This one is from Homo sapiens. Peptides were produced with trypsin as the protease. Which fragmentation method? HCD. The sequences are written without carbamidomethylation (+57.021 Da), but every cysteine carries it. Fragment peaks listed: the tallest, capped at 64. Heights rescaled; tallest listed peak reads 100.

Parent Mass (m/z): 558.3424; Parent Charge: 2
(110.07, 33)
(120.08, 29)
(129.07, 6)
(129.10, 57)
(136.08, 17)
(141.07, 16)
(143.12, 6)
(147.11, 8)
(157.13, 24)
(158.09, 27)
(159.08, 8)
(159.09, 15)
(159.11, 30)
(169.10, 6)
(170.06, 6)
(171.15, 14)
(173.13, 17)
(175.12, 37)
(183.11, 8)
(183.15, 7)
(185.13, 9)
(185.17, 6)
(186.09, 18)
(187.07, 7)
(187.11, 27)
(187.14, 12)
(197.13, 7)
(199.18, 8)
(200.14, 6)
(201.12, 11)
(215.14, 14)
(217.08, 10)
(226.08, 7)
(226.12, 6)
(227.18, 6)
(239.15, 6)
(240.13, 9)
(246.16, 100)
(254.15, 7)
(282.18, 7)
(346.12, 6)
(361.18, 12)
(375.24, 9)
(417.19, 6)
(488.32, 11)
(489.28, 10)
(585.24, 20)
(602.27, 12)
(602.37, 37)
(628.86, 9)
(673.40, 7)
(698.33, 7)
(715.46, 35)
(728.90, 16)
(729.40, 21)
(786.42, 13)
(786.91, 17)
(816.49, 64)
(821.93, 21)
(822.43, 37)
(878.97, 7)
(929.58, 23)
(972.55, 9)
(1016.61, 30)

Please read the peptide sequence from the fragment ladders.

From precursor m/z 558.3424 and charge 2+, the neutral mass comes to 1114.670 Da.

Here is the y series, read from the C-terminus and starting from water plus a proton (19.018):
y1 175.12: +156.10 = R
y3 375.24: +200.12 = a gap, perhaps L/I + S, or T + V
y4 488.32: +113.08 = L/I
y5 602.37: +114.05 = N
y6 715.46: +113.09 = L/I
y7 816.49: +101.03 = T
y8 929.58: +113.09 = L/I
y9 1016.61: +87.03 = S
From the last y ion to the intact peptide (MH+): 99.07 = V

That gives VSLTLNL(200.12 Da)R; these steps do not settle the rest. Leu and Ile weigh the same, so both are written L.

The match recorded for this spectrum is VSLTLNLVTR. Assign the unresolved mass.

VT weighs 200.116, for the gap of 200.12.
Its calculated mass is 1114.671 Da, and the precursor gives 1114.670.

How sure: confident, 99%
Matched peaks: 158.09 is y1-NH3 | 159.11 is a2 | 169.10 is b2-H2O | 175.12 is y1 | 187.11 is b2 | 282.18 is b3-H2O | 375.24 is y3 | 488.32 is y4 | 602.37 is y5 | 715.46 is y6 | 816.49 is y7 | 929.58 is y8 | 1016.61 is y9